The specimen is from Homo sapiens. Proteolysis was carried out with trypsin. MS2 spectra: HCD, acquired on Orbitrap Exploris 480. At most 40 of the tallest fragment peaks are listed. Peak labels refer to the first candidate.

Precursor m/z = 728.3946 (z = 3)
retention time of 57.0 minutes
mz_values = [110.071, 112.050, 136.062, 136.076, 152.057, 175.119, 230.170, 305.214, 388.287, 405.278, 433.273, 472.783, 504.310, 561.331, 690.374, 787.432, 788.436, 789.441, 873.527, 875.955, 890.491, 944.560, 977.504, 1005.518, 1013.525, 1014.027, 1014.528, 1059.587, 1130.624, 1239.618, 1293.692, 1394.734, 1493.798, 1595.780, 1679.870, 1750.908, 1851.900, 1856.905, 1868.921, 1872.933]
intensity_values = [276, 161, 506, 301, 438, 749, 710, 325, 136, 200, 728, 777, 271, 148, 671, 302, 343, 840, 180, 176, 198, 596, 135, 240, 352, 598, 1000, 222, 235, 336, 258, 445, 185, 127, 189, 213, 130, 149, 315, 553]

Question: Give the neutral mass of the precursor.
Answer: The expression (m/z − 1.00728) × 3 evaluates to 2182.162 Da.

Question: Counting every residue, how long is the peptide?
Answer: Peptide length = 14 residues.

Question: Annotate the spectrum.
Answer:
175.119 → y1
873.527 → y4
944.560 → y5
472.783 → y5++
1059.587 → y6
1130.624 → y7
1293.692 → y8
1394.734 → y9
1493.798 → y10
1679.870 → y12
1750.908 → y13
875.955 → y13++
433.273 → b1
504.310 → b2
561.331 → b3
690.374 → b4
789.441 → b5
890.491 → b6
1239.618 → b9
405.278 → a1
110.071 → immonium H
136.076 → immonium Y
305.214 → cleaved tag

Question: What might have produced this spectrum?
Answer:
  [TMTpro]-QAGEVTYADAHK[TMTpro]ER (confidence 0.99)

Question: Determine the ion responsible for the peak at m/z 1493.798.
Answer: The peak at m/z 1493.798 belongs to y10, i.e. the last 10 residues (VTYADAHKER), charge 1+.

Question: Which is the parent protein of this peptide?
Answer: Serine/arginine-rich splicing factor 6 (SRSF6, Q13247), residues 132 to 145.